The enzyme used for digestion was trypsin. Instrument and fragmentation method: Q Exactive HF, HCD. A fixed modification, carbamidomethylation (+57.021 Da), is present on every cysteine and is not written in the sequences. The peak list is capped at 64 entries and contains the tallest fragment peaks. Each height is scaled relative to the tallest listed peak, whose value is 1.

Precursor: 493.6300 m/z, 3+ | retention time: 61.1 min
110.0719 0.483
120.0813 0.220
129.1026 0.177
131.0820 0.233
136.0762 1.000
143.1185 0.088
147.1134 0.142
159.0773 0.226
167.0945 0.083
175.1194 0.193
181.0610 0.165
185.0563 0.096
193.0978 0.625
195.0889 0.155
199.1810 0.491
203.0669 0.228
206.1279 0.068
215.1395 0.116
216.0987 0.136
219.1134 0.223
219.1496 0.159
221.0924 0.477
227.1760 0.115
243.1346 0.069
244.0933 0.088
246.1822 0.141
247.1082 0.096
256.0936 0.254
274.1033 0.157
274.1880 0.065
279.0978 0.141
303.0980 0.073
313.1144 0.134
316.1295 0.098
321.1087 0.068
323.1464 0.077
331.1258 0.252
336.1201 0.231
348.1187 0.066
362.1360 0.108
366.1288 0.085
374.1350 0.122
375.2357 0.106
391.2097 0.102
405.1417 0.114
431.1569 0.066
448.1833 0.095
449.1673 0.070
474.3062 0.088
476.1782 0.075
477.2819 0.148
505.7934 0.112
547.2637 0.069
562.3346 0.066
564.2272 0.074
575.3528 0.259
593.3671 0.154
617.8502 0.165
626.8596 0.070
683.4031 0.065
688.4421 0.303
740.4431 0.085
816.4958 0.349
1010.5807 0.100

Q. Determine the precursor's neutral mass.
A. The value is 1477.868 Da, the product of (m/z − 1.00728) and 3.

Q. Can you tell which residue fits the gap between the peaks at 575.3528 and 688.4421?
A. The gap amounts to 113.0893; the matching residue is leucine or isoleucine (L/I) at residue mass 113.0841.

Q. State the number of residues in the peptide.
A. Residue count: 13.

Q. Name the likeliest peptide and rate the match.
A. LLELGHQITVVTR, confident

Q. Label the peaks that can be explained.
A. 110.0719: H immonium, 175.1194: y1, 199.1810: a2, 227.1760: b2, 323.1464: int GHQ, 375.2357: y3, 474.3062: y4, 477.2819: y8 2+, 505.7934: y9 2+, 562.3346: y10 2+, 575.3528: y5, 617.8502: y11-H2O 2+, 626.8596: y11 2+, 683.4031: y12 2+, 688.4421: y6, 816.4958: y7, 1010.5807: y9